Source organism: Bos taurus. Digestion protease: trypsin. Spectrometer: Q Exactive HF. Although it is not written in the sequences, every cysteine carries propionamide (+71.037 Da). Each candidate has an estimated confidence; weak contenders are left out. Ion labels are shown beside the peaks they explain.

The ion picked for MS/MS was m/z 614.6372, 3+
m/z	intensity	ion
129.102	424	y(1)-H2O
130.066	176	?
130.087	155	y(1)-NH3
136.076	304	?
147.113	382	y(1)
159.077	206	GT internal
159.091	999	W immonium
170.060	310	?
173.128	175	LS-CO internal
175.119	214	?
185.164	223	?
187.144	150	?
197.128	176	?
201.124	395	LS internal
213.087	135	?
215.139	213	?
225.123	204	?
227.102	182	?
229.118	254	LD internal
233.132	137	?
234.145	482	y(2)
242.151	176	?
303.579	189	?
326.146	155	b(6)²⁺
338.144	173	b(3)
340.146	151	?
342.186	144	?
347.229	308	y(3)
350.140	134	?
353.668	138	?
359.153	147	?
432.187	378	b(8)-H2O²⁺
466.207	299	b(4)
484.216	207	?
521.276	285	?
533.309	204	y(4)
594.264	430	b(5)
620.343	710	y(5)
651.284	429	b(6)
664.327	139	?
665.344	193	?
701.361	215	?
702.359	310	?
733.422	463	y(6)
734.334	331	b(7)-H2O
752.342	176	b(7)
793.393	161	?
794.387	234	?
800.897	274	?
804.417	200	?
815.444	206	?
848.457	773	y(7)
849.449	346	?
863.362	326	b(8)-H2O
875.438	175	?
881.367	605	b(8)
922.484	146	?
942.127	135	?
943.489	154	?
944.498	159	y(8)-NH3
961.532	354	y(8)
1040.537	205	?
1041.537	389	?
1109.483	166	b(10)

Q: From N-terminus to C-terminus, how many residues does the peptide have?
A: Length: 16 residues.

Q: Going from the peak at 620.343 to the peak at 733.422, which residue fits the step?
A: The two peaks differ by 113.079; this matches leucine or isoleucine (L/I), residue mass 113.084.

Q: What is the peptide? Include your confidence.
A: [Acetyl]-SAHQQGTELDLSWISK (almost certain, 99%)

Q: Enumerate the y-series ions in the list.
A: y1, y2, y3, y4, y5, y6, y7 and y8.